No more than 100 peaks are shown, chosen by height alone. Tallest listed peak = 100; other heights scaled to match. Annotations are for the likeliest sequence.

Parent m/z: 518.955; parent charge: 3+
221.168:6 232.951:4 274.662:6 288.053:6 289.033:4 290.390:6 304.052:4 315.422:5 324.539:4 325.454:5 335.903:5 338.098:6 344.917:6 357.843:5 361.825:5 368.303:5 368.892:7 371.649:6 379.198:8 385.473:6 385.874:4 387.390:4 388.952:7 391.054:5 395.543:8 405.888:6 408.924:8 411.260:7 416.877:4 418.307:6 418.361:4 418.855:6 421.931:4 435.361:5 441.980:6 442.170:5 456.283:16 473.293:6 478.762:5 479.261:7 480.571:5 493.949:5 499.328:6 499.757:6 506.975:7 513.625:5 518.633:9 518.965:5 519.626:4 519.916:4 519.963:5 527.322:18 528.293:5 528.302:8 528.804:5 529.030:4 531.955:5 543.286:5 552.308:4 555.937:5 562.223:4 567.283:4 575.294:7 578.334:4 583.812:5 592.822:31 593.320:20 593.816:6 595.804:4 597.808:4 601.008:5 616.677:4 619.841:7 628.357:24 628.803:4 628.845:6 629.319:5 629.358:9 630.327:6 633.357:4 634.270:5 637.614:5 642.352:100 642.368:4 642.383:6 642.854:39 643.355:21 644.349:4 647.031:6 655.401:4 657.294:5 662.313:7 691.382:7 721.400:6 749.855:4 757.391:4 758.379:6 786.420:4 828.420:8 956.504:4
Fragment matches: 629.319: b5; 757.391: b6 +Q; 379.198: b6(2+); 828.420: b7 +A; 956.504: b8 +K; 478.762: b8(2+); 528.293: b9(2+) +V; 592.822: b10(2+) +E; 642.352: b11(2+) +V; 583.812: b10-H2O(2+); 633.357: b11-H2O(2+); 456.283: int(KVEV); 593.320: b10(2+) M+1; 642.854: b11(2+) M+1; 643.355: b11(2+) M+2
Candidate: RETLEQAKVEVPVG
Confidence: 0.99
Also possible: -
Modified residues: none; Calculated mass: 1553.8413 Da; Explained intensity: 36%; Cleavages seen: 7 of 13; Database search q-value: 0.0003; Protein's organism: Mus musculus; Measured neutral mass: 1553.843 Da; Residues whose order the peaks leave open: R1-E5, P12-G14

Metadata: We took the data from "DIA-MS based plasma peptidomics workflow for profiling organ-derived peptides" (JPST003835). The sample comes from Mus musculus. Experimental condition: material: muscle; extract: endogenous peptide extract. No enzymatic digestion preceded the measurement of these peptides. Instrument | timsTOF HT.